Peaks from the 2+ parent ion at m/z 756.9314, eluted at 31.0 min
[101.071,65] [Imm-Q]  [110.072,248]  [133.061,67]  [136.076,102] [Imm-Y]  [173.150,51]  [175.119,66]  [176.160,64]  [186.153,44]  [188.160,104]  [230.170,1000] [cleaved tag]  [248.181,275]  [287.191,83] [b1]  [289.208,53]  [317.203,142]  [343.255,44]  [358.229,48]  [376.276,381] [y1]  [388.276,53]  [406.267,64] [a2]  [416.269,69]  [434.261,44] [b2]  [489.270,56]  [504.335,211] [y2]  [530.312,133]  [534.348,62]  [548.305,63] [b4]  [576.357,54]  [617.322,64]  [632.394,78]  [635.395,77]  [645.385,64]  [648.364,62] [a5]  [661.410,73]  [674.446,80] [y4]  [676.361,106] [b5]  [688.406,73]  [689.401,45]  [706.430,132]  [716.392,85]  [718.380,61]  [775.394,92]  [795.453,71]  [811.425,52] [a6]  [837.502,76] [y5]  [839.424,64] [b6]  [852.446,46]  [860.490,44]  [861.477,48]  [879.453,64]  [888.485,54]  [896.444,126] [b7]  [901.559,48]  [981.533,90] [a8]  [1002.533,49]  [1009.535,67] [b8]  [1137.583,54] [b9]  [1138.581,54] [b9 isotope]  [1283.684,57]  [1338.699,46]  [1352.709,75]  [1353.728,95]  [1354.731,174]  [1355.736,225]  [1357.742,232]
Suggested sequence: [TMT6plex]-GFGGQYGIQK[TMT6plex] (99%)
Mods: a TMT 6/10/11-plex tag on the N-terminus and a TMT 6/10/11-plex tag on K10; Calculated mass: 1511.8502 Da; Precursor error: -1.3 ppm; Share of listed intensity explained: 43%; Measured neutral mass: 1511.848 Da

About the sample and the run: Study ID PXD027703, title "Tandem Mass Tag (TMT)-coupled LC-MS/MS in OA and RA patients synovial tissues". The sample derives from Homo sapiens. The sample: run type: fraction series; material: synovial tissue; mixed groups: rheumatoid arthritis pools and osteoarthritis pools; extract: high pH reversed-phase peptide fraction. Cleaved with trypsin. Spectra from Q Exactive, fragmentation method HCD.